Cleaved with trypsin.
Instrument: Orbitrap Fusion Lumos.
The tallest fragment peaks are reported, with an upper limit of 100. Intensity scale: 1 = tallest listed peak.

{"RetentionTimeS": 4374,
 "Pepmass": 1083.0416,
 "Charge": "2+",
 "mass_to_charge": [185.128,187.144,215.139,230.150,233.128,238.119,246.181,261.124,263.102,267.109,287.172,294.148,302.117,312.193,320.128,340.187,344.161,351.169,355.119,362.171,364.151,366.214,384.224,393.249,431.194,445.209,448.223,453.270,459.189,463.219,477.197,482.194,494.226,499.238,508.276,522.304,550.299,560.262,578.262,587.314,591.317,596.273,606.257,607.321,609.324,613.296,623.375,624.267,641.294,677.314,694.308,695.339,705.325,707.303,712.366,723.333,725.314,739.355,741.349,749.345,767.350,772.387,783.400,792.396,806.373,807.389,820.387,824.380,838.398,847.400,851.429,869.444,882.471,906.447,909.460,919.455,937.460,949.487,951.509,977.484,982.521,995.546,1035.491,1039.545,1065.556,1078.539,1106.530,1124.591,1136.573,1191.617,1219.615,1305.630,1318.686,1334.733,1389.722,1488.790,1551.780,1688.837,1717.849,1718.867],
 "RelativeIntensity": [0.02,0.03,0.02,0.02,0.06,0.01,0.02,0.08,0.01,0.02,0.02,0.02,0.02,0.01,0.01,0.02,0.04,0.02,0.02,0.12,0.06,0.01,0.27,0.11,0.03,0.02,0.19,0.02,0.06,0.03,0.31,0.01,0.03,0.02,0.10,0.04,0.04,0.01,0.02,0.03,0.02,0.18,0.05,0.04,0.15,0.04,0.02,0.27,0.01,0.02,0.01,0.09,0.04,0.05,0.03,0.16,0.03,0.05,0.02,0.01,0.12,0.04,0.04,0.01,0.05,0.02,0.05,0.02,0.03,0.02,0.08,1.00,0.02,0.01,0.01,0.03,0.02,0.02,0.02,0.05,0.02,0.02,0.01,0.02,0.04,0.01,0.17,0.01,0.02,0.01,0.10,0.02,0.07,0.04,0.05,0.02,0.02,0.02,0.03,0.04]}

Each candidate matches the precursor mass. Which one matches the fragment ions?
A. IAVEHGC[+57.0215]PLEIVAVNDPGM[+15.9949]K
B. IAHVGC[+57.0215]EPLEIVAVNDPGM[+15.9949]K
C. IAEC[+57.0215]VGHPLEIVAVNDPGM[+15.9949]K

A, which is IAVEHGC[+57.0215]PLEIVAVNDPGM[+15.9949]K. Match counts for b and y ions: 15 for A, 13 for B and 13 for C.

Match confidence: secure
What each peak is: y2 at 294.15, y3 at 351.17, y4 at 448.22, y8 at 847.40, b2 at 185.13, b5 at 550.30, b6 at 607.32, b7 at 767.35, b9 at 977.48, b10 at 1106.53, b11 at 1219.62, b12 at 1318.69, b13 at 1389.72, b14 at 1488.79, b16 at 1717.85, y2-CH4SO at 230.15, y3-CH4SO at 287.17, y4-CH4SO at 384.22, y4-NH3 at 431.19, y6-CH4SO at 613.30, y7-CH4SO at 712.37, y8-CH4SO at 783.40, y9-CH4SO at 882.47, y10-CH4SO at 995.55, y11-CH4SO at 1124.59, y13-CH4SO at 1334.73, y15-CH4SO at 1551.78, y16-CH4SO at 1688.84, b7-H2O at 749.35, a5 at 522.30, a7 at 739.36, a9 at 949.49, a10 at 1078.54, a11 at 1191.62, b16 iso1 at 1718.87